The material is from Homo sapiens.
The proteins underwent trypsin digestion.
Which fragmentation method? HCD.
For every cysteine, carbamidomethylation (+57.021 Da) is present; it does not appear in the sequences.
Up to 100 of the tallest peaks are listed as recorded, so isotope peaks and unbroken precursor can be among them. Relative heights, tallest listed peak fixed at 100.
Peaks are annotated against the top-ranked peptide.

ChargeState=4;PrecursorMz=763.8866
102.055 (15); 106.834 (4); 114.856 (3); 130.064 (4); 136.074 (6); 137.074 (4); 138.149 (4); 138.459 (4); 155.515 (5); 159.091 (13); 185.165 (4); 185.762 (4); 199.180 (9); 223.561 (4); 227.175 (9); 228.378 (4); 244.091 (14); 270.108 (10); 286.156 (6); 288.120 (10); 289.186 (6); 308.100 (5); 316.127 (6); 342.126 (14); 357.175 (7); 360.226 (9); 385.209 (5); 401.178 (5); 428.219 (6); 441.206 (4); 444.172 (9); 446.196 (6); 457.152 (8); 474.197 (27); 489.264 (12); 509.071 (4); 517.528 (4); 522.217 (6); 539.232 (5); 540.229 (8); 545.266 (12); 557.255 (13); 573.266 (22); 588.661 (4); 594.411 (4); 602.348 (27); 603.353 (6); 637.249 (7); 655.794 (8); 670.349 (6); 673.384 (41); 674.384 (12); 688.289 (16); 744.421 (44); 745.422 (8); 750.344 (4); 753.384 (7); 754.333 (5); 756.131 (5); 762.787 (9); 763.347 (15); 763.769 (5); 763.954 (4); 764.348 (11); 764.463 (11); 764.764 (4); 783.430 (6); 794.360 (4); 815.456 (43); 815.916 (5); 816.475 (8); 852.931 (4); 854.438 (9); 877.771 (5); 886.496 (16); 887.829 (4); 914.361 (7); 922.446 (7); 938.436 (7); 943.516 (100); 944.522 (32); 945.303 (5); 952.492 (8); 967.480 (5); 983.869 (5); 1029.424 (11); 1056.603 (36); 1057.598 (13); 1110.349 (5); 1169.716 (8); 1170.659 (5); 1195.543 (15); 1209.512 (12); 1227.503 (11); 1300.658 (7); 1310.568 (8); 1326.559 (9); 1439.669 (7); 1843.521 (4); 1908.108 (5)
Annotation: {"102.055": "imm E", "159.091": "imm W", "199.180": "internal-LL-CO", "227.175": "internal-LL", "244.091": "internal-EN", "270.108": "b3-H2O", "288.120": "b3", "289.186": "y3", "316.127": "internal-EW", "342.126": "internal-DPE", "357.175": "internal-NEL", "360.226": "y4", "385.209": "internal-AAIE", "401.178": "internal-WVD", "444.172": "internal-AENE", "457.152": "internal-DPED", "474.197": "b4", "489.264": "y5", "540.229": "internal-PEDPT", "545.266": "a5", "573.266": "b5", "602.348": "y6", "603.353": "y6 isotope", "673.384": "y7", "674.384": "y7 isotope", "688.289": "b6", "744.421": "y8", "745.422": "y8 isotope", "815.456": "y9", "886.496": "y10", "943.516": "y11", "944.522": "y11 isotope", "1029.424": "b9", "1056.603": "y12", "1057.598": "y12 isotope", "1209.512": "b11-H2O", "1227.503": "b11", "1326.559": "b12", "1439.669": "b13"}
Sequence: GTEWVDPEDPTVIAENELLGAAAAIEAAAK isolated at M+1
Probability: 90%
PTMs: none; Molecular formula: C134H211N33O48; Neutral mass: 3051.517 Da (M+1 peak); Order taken from the database: G1-E3, P7-D9, P10-T11, A14-L18, A28-K30